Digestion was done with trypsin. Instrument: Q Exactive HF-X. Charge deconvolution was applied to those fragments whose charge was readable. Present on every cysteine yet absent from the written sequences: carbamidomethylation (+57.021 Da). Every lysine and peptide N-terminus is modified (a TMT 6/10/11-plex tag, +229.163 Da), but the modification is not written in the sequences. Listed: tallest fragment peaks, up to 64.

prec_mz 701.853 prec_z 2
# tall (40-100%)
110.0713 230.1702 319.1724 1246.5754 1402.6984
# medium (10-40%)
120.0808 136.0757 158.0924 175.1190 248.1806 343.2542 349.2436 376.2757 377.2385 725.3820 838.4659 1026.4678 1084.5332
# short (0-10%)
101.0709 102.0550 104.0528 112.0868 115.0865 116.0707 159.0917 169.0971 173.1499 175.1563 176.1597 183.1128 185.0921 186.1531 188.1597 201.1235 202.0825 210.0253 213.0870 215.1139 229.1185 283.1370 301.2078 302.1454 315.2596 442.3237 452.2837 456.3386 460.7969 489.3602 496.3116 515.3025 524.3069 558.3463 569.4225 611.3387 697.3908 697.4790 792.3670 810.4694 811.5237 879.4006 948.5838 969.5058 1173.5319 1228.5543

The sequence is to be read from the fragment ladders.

The precursor m/z of 701.853 at charge 2+ translates to a neutral mass of 1401.691 Da.

Reading the y ions from the C-terminus, with water plus a proton (19.018) as the start:
y1 175.1190: +156.1012 = R
y3 319.1724: +144.0534 = a mass that would fit G + S
y 792.3670: +473.1946 = a gap (residues unknown)
y 879.4006: +87.0336 = S
y 1026.4678: +147.0672 = F
Remainder from the last y ion to MH+: 376.23 = F with the terminal +229.16

Reading the b ions from the N-terminus, with a proton (1.007) as the start:
b1 377.2385: +376.2312 = F with the terminal +229.16
b2 524.3069: +147.0684 = F
b3 611.3387: +87.0318 = S
b4 725.3820: +114.0433 = N
b5 838.4659: +113.0839 = L/I
b6 969.5058: +131.0399 = M
b7 1084.5332: +115.0274 = D
From the final b ion to the whole peptide (MH+ minus water): 300.15 = a gap (residues unknown)

Partial sequence: FFSNLMD[144.0534 Da]R. Leu and Ile weigh the same, so both are written L.

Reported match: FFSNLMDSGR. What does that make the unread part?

The gap of 144.0534 is SG, calculated 144.053.
Calculated mass 1401.691 Da; observed 1401.691 Da.

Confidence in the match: confident, 99%
Fragment ions: Imm-M (104.0528), Imm-R-NH3 (112.0868), Imm-F (120.0808), y1-NH3+ (158.0924), y1+ (175.1190), y2-NH3+ (215.1139), cleaved tag (230.1702), y3-NH3+ (302.1454), y3+ (319.1724), a1+ (349.2436), b1+ (377.2385), a2+ (496.3116), b2+ (524.3069), b3+ (611.3387), a4+ (697.3908), b4+ (725.3820), y7+ (792.3670), a5+ (810.4694), b5+ (838.4659), y8+ (879.4006), b6+ (969.5058), y9+ (1026.4678), b7+ (1084.5332), p+ (1402.6984)